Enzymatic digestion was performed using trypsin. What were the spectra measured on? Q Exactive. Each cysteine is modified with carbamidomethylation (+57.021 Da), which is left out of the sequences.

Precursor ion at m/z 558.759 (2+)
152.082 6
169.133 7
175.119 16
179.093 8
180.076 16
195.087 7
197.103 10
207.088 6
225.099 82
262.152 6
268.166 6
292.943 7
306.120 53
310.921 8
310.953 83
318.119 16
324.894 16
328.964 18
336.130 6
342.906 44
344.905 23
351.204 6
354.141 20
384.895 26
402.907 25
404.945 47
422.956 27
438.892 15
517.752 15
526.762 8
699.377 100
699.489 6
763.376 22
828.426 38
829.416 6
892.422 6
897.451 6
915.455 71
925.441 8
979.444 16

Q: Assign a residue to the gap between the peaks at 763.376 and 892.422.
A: The peaks are 129.046 apart, matching glutamate (E) with residue mass 129.043.

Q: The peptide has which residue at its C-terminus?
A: Arginine, R.

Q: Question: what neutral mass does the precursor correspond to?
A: 1115.503 Da, i.e. (m/z − 1.00728) × 2.

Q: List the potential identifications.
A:
1. HSEPVAM(ox)SSR - very strong

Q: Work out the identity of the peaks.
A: 175.119 (y1), 197.103 (a2), 207.088 (b2-18), 225.099 (b2), 262.152 (y2), 268.166 (int(PVA)), 336.130 (b3-18), 354.141 (b3), 526.762 (parent-64^2), 699.377 (y7-64), 763.376 (y7), 828.426 (y8-64), 892.422 (y8), 915.455 (y9-64), 979.444 (y9)

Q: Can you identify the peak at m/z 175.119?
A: m/z 175.119 is assigned as y1, that is, the last residue (R), charge 1+.

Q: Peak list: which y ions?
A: y1, y2, y7, y8 and y9.

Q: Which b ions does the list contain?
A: b2 and b3.